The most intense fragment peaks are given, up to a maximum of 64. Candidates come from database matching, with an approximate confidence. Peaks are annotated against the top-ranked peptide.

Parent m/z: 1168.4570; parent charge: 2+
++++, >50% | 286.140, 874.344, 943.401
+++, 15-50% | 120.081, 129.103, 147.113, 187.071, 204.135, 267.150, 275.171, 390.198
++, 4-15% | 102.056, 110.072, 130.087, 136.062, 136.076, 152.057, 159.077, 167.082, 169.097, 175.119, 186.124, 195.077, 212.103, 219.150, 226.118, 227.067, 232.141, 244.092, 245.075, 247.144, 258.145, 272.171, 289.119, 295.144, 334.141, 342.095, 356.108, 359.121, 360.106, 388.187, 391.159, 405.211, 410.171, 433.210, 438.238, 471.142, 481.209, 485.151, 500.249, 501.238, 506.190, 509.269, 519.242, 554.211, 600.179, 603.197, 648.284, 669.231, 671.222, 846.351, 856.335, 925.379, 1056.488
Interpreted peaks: 147.113 (y1 +K), 204.135 (y2 +G), 275.171 (y3 +A), 390.198 (y4 +D), 519.242 (y5 +E), 648.284 (y6 +E), 187.071 (b2 +GE), 286.140 (b3 +V), 433.210 (b4 +F), 129.103 (y1-H2O), 130.087 (y1-NH3), 186.124 (y2-H2O), 846.351 (y8-H3PO4), 943.401 (y9-H3PO4), 1056.488 (y10-H3PO4), 159.077 (a2), 258.145 (a3), 405.211 (a4), 219.150 (int VF-CO), 227.067 (int DE-H2O), 244.092 (int DQ), 245.075 (int DE), 247.144 (int VF), 267.150 (int FF-CO), 295.144 (int FF), 342.095 (int DDE-H2O), 359.121 (int DQD), 360.106 (int DDE), 391.159 (int FDQ), 410.171 (int FFD), 506.190 (int FDQD), 102.056 (immonium E), 120.081 (immonium F)
Leading candidate: GEVFFDQDDEIPS[+79.9663]EEEDAGK
ID confidence: high, 99%
Modified residues: phosphorylation on S13
Chemical formula: C96H139N22O44P
Calculated monoisotopic mass: 2334.9053 Da
Protein: Splicing factor 3b (NCU05452, F5H933)
Observed mass: 2334.899 Da

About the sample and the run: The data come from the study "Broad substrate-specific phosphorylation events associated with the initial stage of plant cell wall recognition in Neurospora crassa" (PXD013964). Taxon: Neurospora crassa. The study asks how Neurospora crassa changes protein phosphorylation in the first minutes after sensing plant cell wall-related sugars. Sucrose-grown wild-type mycelium was starved briefly, then shifted for 2 min to D-galacturonic acid plus L-rhamnose, D-glucose, D-xylose, cellobiose or glucomannodextrins, or kept for 1 h without carbon, with 4 biological replicates. Global proteome and IMAC-enriched phosphoproteome were measured label-free. Recorded for this sample: strain: FGSC 2489; genotype: wild type; medium: Vogel's salts, pre-grown on 2% sucrose; treatment: D-galacturonic acid + L-rhamnose; dose: 1 mM each; time: 2 minute; extract: IMAC phosphopeptide enrichment. Digestion was done with trypsin. Mass spectrometer used: Q Exactive.